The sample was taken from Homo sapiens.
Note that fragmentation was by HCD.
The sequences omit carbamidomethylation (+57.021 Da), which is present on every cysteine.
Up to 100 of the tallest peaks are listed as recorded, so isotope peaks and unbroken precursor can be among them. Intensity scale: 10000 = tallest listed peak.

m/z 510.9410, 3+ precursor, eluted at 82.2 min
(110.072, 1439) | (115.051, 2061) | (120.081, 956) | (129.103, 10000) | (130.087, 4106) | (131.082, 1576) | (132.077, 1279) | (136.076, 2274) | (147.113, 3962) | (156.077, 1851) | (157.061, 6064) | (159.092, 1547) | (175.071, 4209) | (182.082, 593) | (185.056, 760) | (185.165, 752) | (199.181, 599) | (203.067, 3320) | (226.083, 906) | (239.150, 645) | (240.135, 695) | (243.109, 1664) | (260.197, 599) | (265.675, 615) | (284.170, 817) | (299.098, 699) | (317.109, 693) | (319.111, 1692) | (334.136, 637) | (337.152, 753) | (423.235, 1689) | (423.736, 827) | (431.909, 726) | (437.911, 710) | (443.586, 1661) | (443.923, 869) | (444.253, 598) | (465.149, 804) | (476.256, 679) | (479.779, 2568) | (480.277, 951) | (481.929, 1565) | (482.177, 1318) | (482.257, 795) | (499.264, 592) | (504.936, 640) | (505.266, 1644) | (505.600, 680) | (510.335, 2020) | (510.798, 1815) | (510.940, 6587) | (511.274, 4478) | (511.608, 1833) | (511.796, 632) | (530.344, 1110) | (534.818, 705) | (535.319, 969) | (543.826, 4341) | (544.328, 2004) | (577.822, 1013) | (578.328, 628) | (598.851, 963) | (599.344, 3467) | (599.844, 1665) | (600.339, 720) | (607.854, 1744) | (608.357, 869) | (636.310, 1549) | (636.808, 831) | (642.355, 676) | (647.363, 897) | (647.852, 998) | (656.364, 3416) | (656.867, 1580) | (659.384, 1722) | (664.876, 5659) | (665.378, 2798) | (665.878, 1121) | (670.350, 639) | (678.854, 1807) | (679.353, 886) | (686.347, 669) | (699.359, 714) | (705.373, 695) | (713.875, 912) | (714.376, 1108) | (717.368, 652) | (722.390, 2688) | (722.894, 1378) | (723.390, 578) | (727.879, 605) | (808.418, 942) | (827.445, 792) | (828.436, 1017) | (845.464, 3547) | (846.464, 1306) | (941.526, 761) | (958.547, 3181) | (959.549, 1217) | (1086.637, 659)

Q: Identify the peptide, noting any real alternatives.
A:
1) SDNQKLWERNIK (0.99)

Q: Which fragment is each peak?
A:
  129.103 y1-H2O
  510.940 p+++
  664.876 y10++
  511.274 p+++ isotope
  543.826 y8++
  175.071 a2
  130.087 y1-NH3
  147.113 y1
  845.464 y6
  599.344 y9-NH3++
  656.364 y10-NH3++
  203.067 b2
  958.547 y7
  665.378 y10++ isotope
  722.390 y11++
  479.779 y7++
  544.328 y8++ isotope
  511.608 p+++ 2nd isotope
  607.854 y9++
  659.384 y5
  423.235 y6++
  599.844 y9-NH3++ isotope
  243.109 internal NQ
  443.586 y10+++
  505.266 p-NH3+++
  656.867 y10-NH3++ isotope
  481.929 y11+++
  636.310 b10++
  159.092 imm. W
  722.894 y11++ isotope
  846.464 y6 isotope
  959.549 y7 isotope
  665.878 y10++ 2nd isotope
  530.344 y4
  714.376 y11-NH3++ isotope
  828.436 y6-NH3
  598.851 y9-H2O++
  480.277 y7++ isotope
  713.875 y11-NH3++
  443.923 y10+++ isotope
  608.357 y9++ isotope
  636.808 b10++ isotope
  423.736 y6++ isotope
  941.526 y7-NH3
  185.056 b2-H2O
  534.818 y8-H2O++
  299.098 b3-H2O
  317.109 b3
  505.600 p-NH3+++ isotope
  642.355 y5-NH3
  686.347 b6
  1086.637 y8
  504.936 p-H2O+++
  265.675 y4++
  260.197 y2
  444.253 y10+++ 2nd isotope
  723.390 y11++ 2nd isotope